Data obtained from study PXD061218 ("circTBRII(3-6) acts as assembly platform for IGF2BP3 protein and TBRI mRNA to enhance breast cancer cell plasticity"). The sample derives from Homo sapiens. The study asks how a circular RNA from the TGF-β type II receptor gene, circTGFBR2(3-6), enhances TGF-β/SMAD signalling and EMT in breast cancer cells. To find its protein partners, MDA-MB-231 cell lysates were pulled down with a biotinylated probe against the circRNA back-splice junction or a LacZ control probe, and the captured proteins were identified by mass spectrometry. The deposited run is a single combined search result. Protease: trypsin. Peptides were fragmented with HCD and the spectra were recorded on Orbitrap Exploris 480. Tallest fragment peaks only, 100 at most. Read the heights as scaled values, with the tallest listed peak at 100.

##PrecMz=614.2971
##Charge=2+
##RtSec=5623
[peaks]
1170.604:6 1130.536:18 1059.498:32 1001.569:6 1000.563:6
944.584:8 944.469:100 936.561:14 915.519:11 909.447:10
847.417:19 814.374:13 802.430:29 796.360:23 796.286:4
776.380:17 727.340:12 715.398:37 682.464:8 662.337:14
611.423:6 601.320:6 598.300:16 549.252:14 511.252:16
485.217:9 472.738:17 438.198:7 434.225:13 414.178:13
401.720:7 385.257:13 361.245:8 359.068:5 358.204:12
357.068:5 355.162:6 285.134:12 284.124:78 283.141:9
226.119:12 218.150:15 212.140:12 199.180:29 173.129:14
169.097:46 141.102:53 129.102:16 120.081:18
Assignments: 944.469 (y9); 284.124 (b3); 141.102 (a2); 169.097 (b2); 1059.498 (y10); 847.417 (y8); 1130.536 (y11); 776.380 (y7); 472.738 (y9 2+); 129.102 (y1-H2O); 511.252 (int(PANLD)); 218.150 (y2); 549.252 (y5); 662.337 (y6); 434.225 (y4); 283.141 (int(PAN)); 355.162 (int(ADPA))
Proposed sequence: PADPANLDSEAK (confidence 99%)
Precursor mass error: +1.4 ppm
Share of listed intensity explained: 55%
Bonds covered: 9 of 11
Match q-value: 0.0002
Specificity: one end was not made by the enzyme
Stretches of unproven order: S9-E10, A11-K12